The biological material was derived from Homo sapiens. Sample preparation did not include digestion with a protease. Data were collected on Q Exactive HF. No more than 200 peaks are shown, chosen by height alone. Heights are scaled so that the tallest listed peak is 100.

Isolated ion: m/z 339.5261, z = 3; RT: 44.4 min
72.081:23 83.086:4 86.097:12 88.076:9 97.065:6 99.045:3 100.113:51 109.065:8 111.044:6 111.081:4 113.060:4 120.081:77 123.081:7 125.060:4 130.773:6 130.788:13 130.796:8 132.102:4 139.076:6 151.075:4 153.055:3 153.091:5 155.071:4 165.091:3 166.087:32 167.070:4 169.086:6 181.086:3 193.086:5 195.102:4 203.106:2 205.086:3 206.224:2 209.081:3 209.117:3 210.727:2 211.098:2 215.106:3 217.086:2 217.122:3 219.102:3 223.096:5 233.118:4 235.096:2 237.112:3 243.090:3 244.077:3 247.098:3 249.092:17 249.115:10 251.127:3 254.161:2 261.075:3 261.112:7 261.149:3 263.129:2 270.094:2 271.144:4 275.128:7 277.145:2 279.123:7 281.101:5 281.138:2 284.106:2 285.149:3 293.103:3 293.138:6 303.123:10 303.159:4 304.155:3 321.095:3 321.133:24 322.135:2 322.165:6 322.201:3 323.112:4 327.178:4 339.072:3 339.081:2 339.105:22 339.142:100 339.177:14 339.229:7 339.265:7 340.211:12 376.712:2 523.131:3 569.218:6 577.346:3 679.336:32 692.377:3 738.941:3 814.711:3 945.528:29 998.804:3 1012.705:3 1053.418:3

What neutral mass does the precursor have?
With 1.00728 as the proton mass, (m/z − 1.00728) × 3 = 1015.556 Da.

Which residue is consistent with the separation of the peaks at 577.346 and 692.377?
A residue mass of 115.027, that of aspartate (D), matches the observed gap of 115.031.

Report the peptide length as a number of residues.
Number of residues: 9.

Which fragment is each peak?
V immonium (72.081), F immonium (120.081), y1 (166.087), b6++ (327.178), b7++ (376.712), y5 (577.346), y6 (692.377), y8 (945.528)

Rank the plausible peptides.
APRDGRVVF - 0.99

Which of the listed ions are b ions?
b6 and b7.

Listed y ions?
y1, y5, y6 and y8.

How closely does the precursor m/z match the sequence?
Calculation gives m/z 339.5260, hence an error of +0.2 ppm.

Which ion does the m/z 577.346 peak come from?
The signal at m/z 577.346 is annotated y5: the last 5 residues (GRVVF), charge 1+.